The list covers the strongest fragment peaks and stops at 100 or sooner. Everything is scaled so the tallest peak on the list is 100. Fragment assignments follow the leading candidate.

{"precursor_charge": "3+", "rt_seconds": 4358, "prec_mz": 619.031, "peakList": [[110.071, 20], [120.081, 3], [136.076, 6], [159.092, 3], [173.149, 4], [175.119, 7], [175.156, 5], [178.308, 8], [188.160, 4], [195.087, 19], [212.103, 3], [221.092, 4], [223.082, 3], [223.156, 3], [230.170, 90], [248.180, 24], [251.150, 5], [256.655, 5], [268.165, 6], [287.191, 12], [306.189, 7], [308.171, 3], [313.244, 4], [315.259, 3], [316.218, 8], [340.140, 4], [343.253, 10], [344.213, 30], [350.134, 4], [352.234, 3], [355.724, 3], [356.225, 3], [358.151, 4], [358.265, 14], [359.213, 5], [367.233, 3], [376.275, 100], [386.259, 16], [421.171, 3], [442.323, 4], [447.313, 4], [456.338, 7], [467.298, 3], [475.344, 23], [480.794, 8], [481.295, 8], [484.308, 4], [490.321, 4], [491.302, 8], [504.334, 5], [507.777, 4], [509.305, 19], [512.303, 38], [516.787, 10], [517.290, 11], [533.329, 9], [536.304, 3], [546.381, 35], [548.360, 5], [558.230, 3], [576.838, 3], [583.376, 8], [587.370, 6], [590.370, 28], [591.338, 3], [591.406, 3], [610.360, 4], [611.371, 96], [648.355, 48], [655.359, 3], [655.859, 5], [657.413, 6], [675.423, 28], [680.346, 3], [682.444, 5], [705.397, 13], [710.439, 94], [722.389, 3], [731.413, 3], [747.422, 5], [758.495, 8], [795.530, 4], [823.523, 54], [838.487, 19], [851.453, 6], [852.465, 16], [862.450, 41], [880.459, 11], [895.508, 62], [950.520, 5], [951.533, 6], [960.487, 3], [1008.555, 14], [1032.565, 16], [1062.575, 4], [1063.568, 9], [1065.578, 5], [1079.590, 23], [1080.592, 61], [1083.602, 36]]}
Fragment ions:
376.275  y1 +K(tmt)
475.344  y2 +V
546.381  y3 +A
675.423  y4 +E
838.487  y5 +Y
895.508  y6 +G
1032.565  y7 +H
516.787  y7 2+
344.213  b1 +(tmt)-N
512.303  b3 +PA
611.371  b4 +V
710.439  b5 +V
823.523  b6 +L
480.794  b7 2+ +H
509.305  b8 2+ +G
655.359  b10 2+ +YE
358.265  y1-H2O
657.413  y4-H2O
507.777  y7-H2O 2+
731.413  b12-H2O 2+
316.218  a1
484.308  a3
583.376  a4
682.444  a5
795.530  a6
195.087  internal HG
221.092  internal GY
223.156  internal LH-CO
251.150  internal LH
268.165  internal PAV
308.171  internal LHG
350.134  internal GYE
358.151  internal HGY
367.233  internal PAVV
421.171  internal GYEA
110.071  imm(H)
136.076  imm(Y)
230.170  whole tag
481.295  b7 2+ M+1
517.290  y7 2+ M+1
Peptide call: (tmt)-NPAVVLHGYEAVK(tmt)
Confidence: 99%
PTMs: a TMT 6/10/11-plex tag on the N-terminus and a TMT 6/10/11-plex tag on K13; Theoretical neutral mass: 1854.0769 Da; Backbone bonds with an ion: 11 of 12; Protein's organism: Mus musculus; Neutral mass: 1854.071 Da; Residues the ladder does not order: P2-A3
Likely co-fragmented peptide: (tmt)-GVFDVDK(tmt), charge 2, m/z 619.36; its peaks: b2 386.259, y2 491.302, b3 533.329, y3 590.370, b4 648.355, y4 705.397, b5 747.422, y5 852.465, b6 862.450, y6 951.533

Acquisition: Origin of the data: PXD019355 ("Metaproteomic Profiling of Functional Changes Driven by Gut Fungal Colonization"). The sample analysed here came from Mus musculus. Proteolytic enzyme: trypsin. The fragmentation method was HCD, and the measurements were made on Orbitrap Fusion Lumos.